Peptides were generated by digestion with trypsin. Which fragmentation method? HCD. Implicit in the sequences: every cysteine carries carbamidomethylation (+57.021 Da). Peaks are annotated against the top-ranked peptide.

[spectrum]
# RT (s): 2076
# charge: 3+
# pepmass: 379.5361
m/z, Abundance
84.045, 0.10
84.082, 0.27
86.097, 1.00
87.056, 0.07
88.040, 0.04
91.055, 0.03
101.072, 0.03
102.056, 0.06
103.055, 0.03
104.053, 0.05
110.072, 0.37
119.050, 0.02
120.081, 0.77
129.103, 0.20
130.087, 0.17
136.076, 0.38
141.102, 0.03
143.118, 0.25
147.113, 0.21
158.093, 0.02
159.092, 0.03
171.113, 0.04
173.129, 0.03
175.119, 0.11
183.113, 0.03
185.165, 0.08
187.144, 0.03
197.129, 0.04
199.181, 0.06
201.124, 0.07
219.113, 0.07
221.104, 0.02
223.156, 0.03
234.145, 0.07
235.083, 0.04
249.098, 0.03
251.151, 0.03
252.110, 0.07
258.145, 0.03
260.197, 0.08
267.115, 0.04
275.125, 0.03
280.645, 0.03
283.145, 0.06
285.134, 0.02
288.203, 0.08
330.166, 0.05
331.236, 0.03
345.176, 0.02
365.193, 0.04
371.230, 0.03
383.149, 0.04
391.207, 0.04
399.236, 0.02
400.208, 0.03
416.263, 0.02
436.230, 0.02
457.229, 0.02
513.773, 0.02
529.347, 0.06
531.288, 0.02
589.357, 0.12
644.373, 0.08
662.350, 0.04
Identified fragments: 147.113: y1, 260.197: y2, 331.236: y3, 129.103: y1-H2O, 130.087: y1-NH3, 283.145: a2, 223.156: int. HI-CO, 251.151: int. HI, 252.110: int. NH, 365.193: int. NHI, 383.149: int. MNH, 436.230: int. NHIA, 84.082: immonium K-NH3, 86.097: immonium L/I, 87.056: immonium N, 104.053: immonium M, 110.072: immonium H, 120.081: immonium F, 136.076: immonium Y
Proposed peptides:
- FYMNHIALK (confidence 0.90)
Mods: none | Molecular formula: C54H81N13O12S | Mass error: +1.4 ppm | Cleavages seen: 3 of 8 | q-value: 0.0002 | Observed mass: 1135.586 Da | Order taken from the database: F1-I6